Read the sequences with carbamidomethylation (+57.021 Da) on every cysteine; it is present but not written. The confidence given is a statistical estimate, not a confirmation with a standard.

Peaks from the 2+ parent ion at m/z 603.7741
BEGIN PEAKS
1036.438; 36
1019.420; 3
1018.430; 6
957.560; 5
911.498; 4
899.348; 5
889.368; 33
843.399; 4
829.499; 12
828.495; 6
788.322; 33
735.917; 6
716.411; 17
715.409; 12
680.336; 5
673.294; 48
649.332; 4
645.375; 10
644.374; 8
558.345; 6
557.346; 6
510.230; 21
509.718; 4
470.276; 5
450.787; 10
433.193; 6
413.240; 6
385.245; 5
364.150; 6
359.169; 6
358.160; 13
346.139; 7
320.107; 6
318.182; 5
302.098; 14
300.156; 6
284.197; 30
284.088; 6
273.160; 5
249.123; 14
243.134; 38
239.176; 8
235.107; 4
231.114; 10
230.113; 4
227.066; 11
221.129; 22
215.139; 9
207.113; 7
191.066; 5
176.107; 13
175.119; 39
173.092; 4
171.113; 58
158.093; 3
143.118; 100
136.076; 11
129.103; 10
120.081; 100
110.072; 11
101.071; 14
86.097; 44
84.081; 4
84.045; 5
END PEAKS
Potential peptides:
- AVFTDYGYDR: 99%
Modified residues: none | Explained intensity: 57% | Bonds covered: 6 of 9 | Protein match: Beta-ketoadipyl CoA thiolase with thiolase-like domain, phenylacetic acid metabolism (FRAAL3092, Q0RL69) | Location: 231-240 | Observed mass: 1205.534 Da | Order not shown by the fragments: A1-V2, G7-D9
Ions assigned:
120.081 → immonium F
136.076 → immonium Y
143.118 → a2
158.093 → y1-NH3
171.113 → b2
175.119 → y1
221.129 → internal-FT-CO
231.114 → internal-FT-H2O
249.123 → internal-FT
318.182 → b3
346.139 → internal-FTD-H2O
364.150 → internal-FTD
509.718 → y8-H2O++
510.230 → y4
673.294 → y5
788.322 → y6
889.368 → y7
1018.430 → y8-H2O
1019.420 → y8-NH3
1036.438 → y8

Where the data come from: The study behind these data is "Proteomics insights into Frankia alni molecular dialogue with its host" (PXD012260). Sample source (organism): Frankia alni ACN14a. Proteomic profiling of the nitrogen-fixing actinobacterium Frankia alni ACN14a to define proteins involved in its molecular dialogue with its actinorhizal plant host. Sample conditions: strain: ACN14a. The digestion used trypsin. Recorded on Q Exactive.